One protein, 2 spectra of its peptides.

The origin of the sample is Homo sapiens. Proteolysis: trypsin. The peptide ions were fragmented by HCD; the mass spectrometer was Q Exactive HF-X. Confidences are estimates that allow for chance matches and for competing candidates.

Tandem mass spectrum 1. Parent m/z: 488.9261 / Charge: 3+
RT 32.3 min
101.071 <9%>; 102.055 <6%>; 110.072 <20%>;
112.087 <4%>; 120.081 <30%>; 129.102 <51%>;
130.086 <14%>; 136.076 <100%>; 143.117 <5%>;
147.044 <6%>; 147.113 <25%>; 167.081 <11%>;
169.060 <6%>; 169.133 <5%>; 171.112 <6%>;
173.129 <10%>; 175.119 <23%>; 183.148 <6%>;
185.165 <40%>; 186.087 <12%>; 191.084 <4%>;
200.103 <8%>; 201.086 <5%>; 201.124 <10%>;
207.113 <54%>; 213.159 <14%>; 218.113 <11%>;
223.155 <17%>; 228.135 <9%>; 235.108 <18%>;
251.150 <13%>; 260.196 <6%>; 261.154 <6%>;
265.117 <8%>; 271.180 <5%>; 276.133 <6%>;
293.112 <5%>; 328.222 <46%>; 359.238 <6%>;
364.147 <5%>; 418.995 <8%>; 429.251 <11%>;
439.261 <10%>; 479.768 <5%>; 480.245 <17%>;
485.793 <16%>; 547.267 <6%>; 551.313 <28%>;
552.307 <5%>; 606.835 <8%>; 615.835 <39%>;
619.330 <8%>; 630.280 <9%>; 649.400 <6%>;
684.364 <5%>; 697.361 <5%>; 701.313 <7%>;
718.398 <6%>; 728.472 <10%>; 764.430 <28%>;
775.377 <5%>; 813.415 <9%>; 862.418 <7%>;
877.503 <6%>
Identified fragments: [(175.119, "y1 +R"), (328.222, "y5++"), (429.251, "y7++ +SD"), (485.793, "y8++ +L"), (551.313, "y9++ +M"), (615.835, "y10++ +E"), (697.361, "y11++ +Y"), (235.108, "b2 +AY"), (364.147, "b3 +E"), (271.180, "y4-NH3++"), (606.835, "y10-H2O++"), (207.113, "a2"), (102.055, "immonium E"), (112.087, "immonium R-NH3"), (136.076, "immonium Y")]
Hits:
- AYEMLSDPVKRR: 99%

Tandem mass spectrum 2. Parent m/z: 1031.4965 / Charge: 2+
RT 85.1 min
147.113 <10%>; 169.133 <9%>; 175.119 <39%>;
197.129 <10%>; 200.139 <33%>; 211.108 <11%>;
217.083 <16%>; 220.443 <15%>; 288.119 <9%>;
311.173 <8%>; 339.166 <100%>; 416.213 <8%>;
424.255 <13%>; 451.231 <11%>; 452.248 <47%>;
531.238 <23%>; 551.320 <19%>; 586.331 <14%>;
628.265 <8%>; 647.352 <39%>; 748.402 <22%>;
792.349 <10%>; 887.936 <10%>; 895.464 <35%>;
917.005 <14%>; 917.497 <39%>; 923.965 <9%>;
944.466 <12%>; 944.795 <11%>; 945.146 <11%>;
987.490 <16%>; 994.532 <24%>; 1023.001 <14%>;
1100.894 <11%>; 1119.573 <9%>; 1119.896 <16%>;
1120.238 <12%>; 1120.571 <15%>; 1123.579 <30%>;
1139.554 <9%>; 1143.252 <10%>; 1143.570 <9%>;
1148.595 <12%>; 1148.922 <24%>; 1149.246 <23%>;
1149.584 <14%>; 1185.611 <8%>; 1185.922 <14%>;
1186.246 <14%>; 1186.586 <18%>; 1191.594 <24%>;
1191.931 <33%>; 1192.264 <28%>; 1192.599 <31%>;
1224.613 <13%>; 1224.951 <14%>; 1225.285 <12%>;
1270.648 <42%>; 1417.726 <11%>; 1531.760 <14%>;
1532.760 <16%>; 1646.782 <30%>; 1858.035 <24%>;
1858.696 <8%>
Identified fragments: [(175.119, "y1 +R"), (451.231, "y3 +FE"), (647.352, "y5 +PV"), (748.402, "y6 +T"), (895.464, "y7 +F"), (994.532, "y8 +V"), (1123.579, "y9 +E"), (1270.648, "y10 +F"), (1417.726, "y11 +F"), (1531.760, "y12 +N"), (1646.782, "y13 +D"), (887.936, "y14++ +K"), (217.083, "b2 +SE"), (288.119, "b3 +A"), (416.213, "b4 +K"), (531.238, "b5 +D"), (792.349, "b7 +NF"), (628.265, "b6-NH3"), (1023.001, "precursor-NH3++"), (1532.760, "y12 isotope")]
Hits:
- SEAKDNFFEVFTPVFER: 99%

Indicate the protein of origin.
DnaJ homolog subfamily C member 2 (DNAJC2, Q99543).

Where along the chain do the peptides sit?
AYEMLSDPVKRR (144-155), SEAKDNFFEVFTPVFER (172-188).

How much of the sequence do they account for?
Covered residues: 29/621 (5%).